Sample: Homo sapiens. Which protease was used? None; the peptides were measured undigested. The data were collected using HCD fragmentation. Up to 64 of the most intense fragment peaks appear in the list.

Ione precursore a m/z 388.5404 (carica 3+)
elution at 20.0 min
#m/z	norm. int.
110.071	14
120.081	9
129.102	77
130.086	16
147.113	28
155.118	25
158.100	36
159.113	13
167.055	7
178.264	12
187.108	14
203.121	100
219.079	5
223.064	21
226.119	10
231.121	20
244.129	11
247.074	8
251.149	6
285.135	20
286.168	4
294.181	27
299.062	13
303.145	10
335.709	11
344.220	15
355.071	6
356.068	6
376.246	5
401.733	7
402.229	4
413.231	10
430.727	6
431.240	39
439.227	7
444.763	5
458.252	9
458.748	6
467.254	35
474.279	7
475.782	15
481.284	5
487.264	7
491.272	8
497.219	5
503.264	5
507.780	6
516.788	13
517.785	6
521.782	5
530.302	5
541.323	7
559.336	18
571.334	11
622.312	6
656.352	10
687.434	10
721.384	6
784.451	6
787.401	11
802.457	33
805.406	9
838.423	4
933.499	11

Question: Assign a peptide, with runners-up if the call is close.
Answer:
1) MVMDKKHFK, 99%

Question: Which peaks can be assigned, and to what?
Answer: 110.071 = Imm-H, 120.081 = Imm-F, 129.102 = y1-18, 130.086 = y1-17, 147.113 = y1, 203.121 = a2, 219.079 = internal MD-28, 244.129 = internal DK, 247.074 = internal MD, 285.135 = internal HF, 294.181 = y2, 303.145 = b5^2+, 335.709 = y5-17^2+, 344.220 = y5^2+, 401.733 = y6^2+, 413.231 = y3-18, 431.240 = y3, 458.252 = y7-18^2+, 467.254 = y7^2+, 503.264 = internal MDKK, 507.780 = y8-18^2+, 516.788 = y8^2+, 541.323 = y4-18, 559.336 = y4, 687.434 = y5, 784.451 = y6-18, 802.457 = y6, 933.499 = y7

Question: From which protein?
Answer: StAR-related lipid transfer protein 7, mitochondrial (STARD7, Q9NQZ5), residues 143 to 151.

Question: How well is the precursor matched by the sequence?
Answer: We calculate m/z 388.5403, so the error is +0.2 ppm.